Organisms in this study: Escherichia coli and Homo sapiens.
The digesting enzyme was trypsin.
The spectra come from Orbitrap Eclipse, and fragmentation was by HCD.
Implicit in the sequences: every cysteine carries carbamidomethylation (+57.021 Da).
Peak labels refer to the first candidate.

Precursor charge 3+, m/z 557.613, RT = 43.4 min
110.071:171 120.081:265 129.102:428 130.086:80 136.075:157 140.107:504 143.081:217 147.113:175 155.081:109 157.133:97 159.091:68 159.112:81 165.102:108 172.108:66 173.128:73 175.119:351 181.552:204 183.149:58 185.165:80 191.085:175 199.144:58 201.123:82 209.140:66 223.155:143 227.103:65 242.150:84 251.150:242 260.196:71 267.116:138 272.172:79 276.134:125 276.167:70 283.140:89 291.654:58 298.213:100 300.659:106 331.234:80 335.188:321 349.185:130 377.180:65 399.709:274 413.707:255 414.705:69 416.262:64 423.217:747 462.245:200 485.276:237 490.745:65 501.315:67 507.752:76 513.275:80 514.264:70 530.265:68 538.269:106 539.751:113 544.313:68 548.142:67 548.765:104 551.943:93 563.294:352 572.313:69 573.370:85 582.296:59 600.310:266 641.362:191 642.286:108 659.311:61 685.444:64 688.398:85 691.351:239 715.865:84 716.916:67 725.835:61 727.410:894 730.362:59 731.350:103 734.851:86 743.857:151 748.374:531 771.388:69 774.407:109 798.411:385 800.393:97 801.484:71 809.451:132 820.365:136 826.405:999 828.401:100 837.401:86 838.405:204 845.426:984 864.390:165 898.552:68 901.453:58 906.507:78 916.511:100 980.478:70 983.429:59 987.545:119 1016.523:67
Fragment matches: 157.13 (a1), 159.09 (imm W), 175.12 (y1), 242.15 (b2), 276.17 (y2), 283.14 (PGQ internal), 291.65 (b5-H2O²⁺), 300.66 (b5²⁺), 349.19 (b6²⁺), 413.71 (b7²⁺), 414.71 (y7-NH3²⁺), 423.22 (y7²⁺), 462.25 (y3), 490.75 (b9²⁺), 513.28 (b4), 563.29 (y4), 572.31 (a5), 582.30 (b5-H2O), 600.31 (b5), 691.35 (y5), 730.36 (y6-H2O), 731.35 (y6-NH3), 734.85 (y13-H2O²⁺), 743.86 (y13²⁺), 748.37 (y6), 798.41 (a7), 826.41 (b7), 828.40 (y7-NH3), 845.43 (y7), 980.48 (b9)
Top hit: K(+56.03)GDRSPEPGQTWTR (prob. 0.65) or (+56.03)-KGDRSPEPGQTWTR (prob. 0.25)
From protein: Neuroblast differentiation-associated protein AHNAK (AHNAK, Q09666)
Taxon: Homo sapiens